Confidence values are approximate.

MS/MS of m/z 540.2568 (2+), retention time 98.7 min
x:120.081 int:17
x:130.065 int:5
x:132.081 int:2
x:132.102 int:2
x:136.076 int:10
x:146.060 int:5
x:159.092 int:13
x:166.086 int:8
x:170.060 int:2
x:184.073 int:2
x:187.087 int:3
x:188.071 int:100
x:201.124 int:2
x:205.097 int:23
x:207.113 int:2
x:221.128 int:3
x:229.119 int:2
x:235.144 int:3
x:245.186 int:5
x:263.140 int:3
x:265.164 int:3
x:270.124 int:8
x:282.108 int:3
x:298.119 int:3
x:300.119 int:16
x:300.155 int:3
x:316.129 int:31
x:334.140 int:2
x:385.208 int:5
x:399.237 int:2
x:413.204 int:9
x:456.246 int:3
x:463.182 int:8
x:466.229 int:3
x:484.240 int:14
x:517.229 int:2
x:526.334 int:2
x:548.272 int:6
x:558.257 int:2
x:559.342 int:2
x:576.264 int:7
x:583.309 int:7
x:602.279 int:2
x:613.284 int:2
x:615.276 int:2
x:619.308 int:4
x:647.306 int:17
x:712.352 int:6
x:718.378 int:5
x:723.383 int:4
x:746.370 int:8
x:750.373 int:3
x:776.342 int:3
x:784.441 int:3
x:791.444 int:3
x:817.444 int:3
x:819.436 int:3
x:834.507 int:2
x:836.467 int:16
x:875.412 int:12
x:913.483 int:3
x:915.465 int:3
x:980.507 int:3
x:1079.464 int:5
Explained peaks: 136.08 imm(Y) | 159.09 imm(W) | 187.09 y1-H2O | 205.10 y1 | 282.11 int. PSD-H2O | 300.12 int. PSD | 300.16 int. DIA | 316.13 y2-H2O | 334.14 y2 | 413.20 int. PSDI | 463.18 b4 | 484.24 int. PSDIA | 548.27 a5 | 558.26 b5-H2O | 576.26 b5 | 583.31 int. PSDIAV | 619.31 a6 | 647.31 b6 | 718.38 a7 | 746.37 b7 | 875.41 b8
Candidates, best first:
1. YPSDIAVEW (99%)
Formula: C51H70N10O16 | Monoisotopic mass: 1078.4971 Da | Mass error: +1.8 ppm | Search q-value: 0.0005 | Residues the ladder does not order: Y1-D4

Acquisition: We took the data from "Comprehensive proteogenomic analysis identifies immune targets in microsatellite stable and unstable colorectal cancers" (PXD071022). Sample: Homo sapiens. The sample: material: primary tumor tissue (sigmoid colon); clinical group: colon adenocarcinoma; extract: HLA class I peptides (W6/32 immunoprecipitation). The spectra come from peptides that were not subjected to protease digestion. What were the spectra measured on? Orbitrap Ascend.